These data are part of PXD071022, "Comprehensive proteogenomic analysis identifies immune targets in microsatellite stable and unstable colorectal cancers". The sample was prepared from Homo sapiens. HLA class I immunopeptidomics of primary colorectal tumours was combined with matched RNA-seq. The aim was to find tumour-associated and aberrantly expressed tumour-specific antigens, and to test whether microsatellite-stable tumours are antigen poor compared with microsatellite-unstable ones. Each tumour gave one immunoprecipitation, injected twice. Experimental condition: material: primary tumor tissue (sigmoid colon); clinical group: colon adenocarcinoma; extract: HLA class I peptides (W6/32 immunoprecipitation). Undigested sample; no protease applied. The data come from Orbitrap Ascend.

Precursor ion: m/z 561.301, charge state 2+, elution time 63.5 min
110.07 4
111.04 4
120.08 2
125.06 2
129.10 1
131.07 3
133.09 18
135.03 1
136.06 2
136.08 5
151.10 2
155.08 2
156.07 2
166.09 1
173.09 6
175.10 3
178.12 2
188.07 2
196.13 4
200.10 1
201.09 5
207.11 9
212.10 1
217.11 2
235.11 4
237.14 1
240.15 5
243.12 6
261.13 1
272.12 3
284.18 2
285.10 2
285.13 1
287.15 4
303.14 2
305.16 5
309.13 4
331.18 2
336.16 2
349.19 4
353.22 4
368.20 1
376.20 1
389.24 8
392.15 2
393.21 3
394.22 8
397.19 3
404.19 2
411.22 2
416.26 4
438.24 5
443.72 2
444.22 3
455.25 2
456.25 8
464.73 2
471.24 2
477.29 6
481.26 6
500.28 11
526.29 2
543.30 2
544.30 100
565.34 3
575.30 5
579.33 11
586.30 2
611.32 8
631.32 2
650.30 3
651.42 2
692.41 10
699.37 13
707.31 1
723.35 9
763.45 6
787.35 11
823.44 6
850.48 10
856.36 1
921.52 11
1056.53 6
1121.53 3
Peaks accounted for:
416.26 → y4
579.33 → y5
692.41 → y6
763.45 → y7
850.48 → y8
921.52 → y9
201.09 → b2
272.12 → b3
173.09 → a2
136.08 → immonium Y
ID: AEASALYGRAL
Estimated probability: 99%
Modified residues: none
Elemental formula: C49H80N14O16
Bonds covered: 6 of 10